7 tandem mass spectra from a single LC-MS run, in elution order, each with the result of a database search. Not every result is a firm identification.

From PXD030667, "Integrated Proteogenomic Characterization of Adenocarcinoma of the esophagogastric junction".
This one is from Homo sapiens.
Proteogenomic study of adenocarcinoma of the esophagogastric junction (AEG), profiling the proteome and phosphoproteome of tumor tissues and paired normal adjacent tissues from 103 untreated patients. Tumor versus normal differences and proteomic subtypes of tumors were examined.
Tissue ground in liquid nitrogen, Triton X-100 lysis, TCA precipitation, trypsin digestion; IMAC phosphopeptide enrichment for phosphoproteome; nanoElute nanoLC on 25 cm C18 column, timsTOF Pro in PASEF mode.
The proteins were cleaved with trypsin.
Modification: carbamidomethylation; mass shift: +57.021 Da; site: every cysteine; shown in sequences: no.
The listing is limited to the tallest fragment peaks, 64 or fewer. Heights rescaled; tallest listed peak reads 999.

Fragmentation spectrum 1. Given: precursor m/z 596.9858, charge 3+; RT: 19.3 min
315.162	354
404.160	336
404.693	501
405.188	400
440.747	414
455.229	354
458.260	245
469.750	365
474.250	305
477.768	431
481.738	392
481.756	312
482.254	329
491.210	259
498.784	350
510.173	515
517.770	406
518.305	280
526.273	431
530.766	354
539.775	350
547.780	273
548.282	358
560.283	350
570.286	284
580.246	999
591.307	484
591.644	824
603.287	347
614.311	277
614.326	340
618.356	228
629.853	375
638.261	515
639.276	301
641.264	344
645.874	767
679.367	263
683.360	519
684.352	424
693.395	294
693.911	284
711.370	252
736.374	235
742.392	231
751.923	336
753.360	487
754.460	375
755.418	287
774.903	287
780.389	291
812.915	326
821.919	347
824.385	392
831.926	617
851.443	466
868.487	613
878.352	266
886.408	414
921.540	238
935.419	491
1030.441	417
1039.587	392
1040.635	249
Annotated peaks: y5 = 618.356; y6 +H = 755.418; y7 +L = 868.487; y12^2 = 693.395; b3 +KCD = 404.160; b5 +PH = 638.261; b7^2 +IG = 404.693; b9^2 +LL = 517.770; b14^2 = 821.919; y13-NH3^2 = 742.392; b14-H2O^2 = 812.915; p-NH3^3 = 591.307; p-NH3^3+i = 591.644
Likeliest peptide: KCDPHIGLLHR[+28.0313]GTEK, probability 85%
Mass error: -6.1 ppm; Share of listed intensity explained: 22%; Bonds covered: 7 of 14; Source protein: NADH dehydrogenase [ubiquinone] iron-sulfur protein 2, mitochondrial (NDUFS2, O75306); Organism: Homo sapiens

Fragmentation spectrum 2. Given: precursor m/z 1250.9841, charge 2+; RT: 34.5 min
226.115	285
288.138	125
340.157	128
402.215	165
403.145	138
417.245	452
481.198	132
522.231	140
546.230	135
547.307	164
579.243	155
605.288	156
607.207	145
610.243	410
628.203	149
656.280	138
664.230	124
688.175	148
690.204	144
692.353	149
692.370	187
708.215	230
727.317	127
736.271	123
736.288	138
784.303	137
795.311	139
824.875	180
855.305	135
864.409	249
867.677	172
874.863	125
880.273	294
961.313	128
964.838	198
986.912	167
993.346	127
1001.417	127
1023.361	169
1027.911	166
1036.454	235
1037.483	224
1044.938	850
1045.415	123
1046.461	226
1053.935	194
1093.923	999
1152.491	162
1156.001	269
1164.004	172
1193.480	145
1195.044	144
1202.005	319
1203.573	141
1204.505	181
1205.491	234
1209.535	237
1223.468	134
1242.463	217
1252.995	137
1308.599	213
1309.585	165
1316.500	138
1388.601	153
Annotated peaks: y4 = 417.245; y7 +FGA = 692.370; y9 +GD = 864.409; y11 +GD = 1036.454; y22^2 = 1045.415; y23^2 +P = 1093.923; y19-H3PO4^2 = 874.863; y23-H3PO4^2 = 1044.938; b7-H2O = 522.231; p-H3PO4^2 = 1202.005; p-NH3^2 = 1242.463; int PGA = 226.115
Likeliest peptide: GGAEPGADS[+79.9663]AEGDVGDGDGDFGAGVNK, probability 90%
Mass error: -5.1 ppm; Share of listed intensity explained: 32%; Bonds covered: 6 of 26; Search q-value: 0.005; Source protein: Matrix metalloproteinase-15 (MMP15, P51511); Organism: Homo sapiens

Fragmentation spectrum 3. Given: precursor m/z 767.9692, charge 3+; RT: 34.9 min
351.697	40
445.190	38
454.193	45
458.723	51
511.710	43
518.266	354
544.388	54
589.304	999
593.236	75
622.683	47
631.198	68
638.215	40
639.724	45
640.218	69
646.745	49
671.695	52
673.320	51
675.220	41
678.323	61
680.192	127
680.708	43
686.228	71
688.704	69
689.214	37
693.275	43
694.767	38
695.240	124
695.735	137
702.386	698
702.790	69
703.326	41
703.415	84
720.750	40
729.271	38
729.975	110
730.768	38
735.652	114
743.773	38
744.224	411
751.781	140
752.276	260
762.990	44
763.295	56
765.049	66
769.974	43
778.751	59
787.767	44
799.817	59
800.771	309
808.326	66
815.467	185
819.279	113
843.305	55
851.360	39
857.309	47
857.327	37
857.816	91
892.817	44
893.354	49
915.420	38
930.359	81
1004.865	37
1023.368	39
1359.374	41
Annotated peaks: y5 = 518.266; y6 +A = 589.304; y7 +I = 702.386; y7^2 = 351.697; y8 +L = 815.467; b6 = 819.279; b9^2 +T[+79.9663]ED = 622.683; b10 +D = 1359.374; b10^2 = 680.192; b11^2 +Q = 744.224; b12^2 +L = 800.771; b13^2 +I = 857.309; b14^2 +A = 892.817; b5-H3PO4 = 593.236; b11-H3PO4^2 = 695.240; b12-H3PO4^2 = 751.781; b13-H3PO4^2 = 808.326; b11-H3PO4^2+i = 695.735; b13^2+i = 857.816
Likeliest peptide: S[+79.9663]RTS[+79.9663]VQT[+79.9663]EDDQLIAGQSAR, probability 55%; else S[+79.9663]RT[+79.9663]SVQT[+79.9663]EDDQLIAGQSAR, probability 20%; else SRT[+79.9663]S[+79.9663]VQT[+79.9663]EDDQLIAGQSAR, probability 15%

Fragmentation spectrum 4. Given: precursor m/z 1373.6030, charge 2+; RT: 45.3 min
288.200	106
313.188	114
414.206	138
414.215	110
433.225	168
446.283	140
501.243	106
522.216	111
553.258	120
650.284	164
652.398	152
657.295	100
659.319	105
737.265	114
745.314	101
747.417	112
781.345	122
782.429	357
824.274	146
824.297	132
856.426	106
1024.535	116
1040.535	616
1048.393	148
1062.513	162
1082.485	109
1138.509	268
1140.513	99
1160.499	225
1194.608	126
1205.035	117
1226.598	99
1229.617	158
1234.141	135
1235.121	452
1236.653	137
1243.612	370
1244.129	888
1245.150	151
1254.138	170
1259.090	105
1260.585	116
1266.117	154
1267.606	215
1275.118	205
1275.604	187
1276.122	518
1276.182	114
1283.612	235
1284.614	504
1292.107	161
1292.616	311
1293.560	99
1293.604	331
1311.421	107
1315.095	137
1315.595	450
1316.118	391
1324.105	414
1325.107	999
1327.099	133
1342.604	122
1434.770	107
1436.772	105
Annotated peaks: y2 +LR = 288.200; y6 = 652.398; y14 = 1434.770; b3 +RQE = 414.206; b4 +S = 501.243; b10 = 1311.421; b6-H3PO4 = 657.295; b6-H2O = 737.265; b7-H3PO4 = 824.297; p-H3PO4^2 = 1324.105
Likeliest peptide: RQESSS[+79.9663]S[+79.9663]LEM[+15.9949]PSGVALEEGAHVLR picked at isotope +1, probability 35%; else RQESS[+79.9663]SS[+79.9663]LEM[+15.9949]PSGVALEEGAHVLR picked at isotope +1, probability 20%; else RQESS[+79.9663]S[+79.9663]SLEM[+15.9949]PSGVALEEGAHVLR picked at isotope +1, probability 10%; else RQES[+79.9663]SSS[+79.9663]LEM[+15.9949]PSGVALEEGAHVLR picked at isotope +1, probability 5%

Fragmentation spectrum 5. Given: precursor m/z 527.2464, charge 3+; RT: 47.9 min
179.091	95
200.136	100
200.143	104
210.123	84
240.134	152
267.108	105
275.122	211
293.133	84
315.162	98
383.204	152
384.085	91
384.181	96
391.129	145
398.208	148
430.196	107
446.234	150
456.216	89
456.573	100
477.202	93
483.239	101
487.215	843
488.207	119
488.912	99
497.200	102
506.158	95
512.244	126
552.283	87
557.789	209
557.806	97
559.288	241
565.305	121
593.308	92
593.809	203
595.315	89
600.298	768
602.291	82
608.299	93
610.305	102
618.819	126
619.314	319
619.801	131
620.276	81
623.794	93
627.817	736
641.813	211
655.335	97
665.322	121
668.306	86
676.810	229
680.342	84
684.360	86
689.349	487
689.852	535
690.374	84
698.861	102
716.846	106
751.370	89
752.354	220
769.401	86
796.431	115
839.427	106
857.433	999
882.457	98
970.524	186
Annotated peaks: y2 +HH = 293.133; y3 +H = 430.196; y4 +G = 487.215; y5 +L = 600.298; y8 +GSL = 857.433; y9 +L = 970.524; y11^2 +GS = 557.789; y12^2 +A = 593.308; y13^2 +S[+79.9663] = 676.810; y2-H2O = 275.122; y8-H2O = 839.427; y13-H3PO4^2 = 627.817; y14-H3PO4^2 = 684.360; b2-H2O = 210.123; b5-NH3 = 506.158; b6-H3PO4 = 512.244; b10-H3PO4 = 882.457; b13-H3PO4^2 = 595.315; a2 = 200.136
Likeliest peptide: NIS[+79.9663]AGSLGSLLGHHH, probability 98%
Mass error: -8.2 ppm; Share of listed intensity explained: 46%; Bonds covered: 9 of 14; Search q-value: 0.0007; Source protein: Anion exchange protein 2 (SLC4A2, P04920); Organism: Homo sapiens

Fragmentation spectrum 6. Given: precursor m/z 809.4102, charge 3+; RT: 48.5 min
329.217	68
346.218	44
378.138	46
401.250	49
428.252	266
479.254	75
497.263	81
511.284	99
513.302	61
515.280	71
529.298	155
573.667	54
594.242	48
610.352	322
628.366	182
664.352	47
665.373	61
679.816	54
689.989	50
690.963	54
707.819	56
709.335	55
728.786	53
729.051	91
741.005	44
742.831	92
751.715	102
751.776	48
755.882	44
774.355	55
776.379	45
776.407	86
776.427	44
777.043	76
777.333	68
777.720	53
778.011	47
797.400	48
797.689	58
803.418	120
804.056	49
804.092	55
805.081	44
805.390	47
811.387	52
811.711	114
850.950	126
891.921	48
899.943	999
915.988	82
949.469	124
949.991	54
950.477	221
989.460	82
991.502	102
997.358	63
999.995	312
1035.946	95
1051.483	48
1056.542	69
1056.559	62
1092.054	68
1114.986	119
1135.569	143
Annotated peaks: y16^2 = 899.943; y17^2 +V = 949.469; y18^2 +T = 999.995; y19^2 +L = 1056.542; y20^2 +A = 1092.054; y21^2 +S = 1135.569; b5 = 428.252; b6 +T = 529.298; b7 +V = 628.366; y13-NH3^2 = 755.882; y16-H3PO4^2 = 850.950; y18-NH3^2 = 991.502; b6-H2O = 511.284; b7-H2O = 610.352; b16-NH3^2 = 805.390; b18-H2O^2 = 891.921; p-H2O^3 = 803.418
Likeliest peptide: GVSALTVPSSVHQS[+79.9663]PVSSLQPIR, probability 40%; else GVSALTVPSSVHQSPVSS[+79.9663]LQPIR, probability 25%; else GVSALTVPSSVHQSPVS[+79.9663]SLQPIR, probability 20%
Source protein: Metal transporter CNNM3 (CNNM3, Q8NE01); Organism: Homo sapiens

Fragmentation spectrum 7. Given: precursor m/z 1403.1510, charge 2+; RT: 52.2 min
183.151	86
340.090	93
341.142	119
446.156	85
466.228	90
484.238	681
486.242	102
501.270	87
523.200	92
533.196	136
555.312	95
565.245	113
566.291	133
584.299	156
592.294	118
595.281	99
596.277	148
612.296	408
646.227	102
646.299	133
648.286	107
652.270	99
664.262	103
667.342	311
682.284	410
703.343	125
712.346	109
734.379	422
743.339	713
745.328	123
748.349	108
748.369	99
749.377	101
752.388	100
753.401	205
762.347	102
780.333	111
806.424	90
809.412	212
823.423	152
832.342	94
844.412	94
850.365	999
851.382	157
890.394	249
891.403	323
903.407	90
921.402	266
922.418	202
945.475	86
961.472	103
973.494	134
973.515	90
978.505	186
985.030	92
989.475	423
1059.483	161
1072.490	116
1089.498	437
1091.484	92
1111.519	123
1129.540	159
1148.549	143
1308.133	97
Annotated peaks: y6 = 682.284; y8 +PA = 850.365; y9 +A = 921.402; y11 +PA = 1089.498; b5 = 484.238; b6 +Q = 612.296; b7 +M = 743.339; b8 +F = 890.394; b9 +V = 989.475; y6-H3PO4 = 584.299; y6-H2O = 664.262; y8-H3PO4 = 752.388; y9-H3PO4 = 823.423; y9-H2O = 903.407; b5-H2O = 466.228; b6-NH3 = 595.281; b10-NH3 = 1059.483; b11-H2O = 1129.540; a2 = 183.151; a9 = 961.472
Likeliest peptide: PISADQMFVSAPVNSTAPAAPAPSSS[+79.9663]PK, probability 60%; else PISADQMFVSAPVNSTAPAAPAPSS[+79.9663]SPK, probability 25%
Source protein: Zinc finger protein 592 (ZNF592, Q92610); Organism: Homo sapiens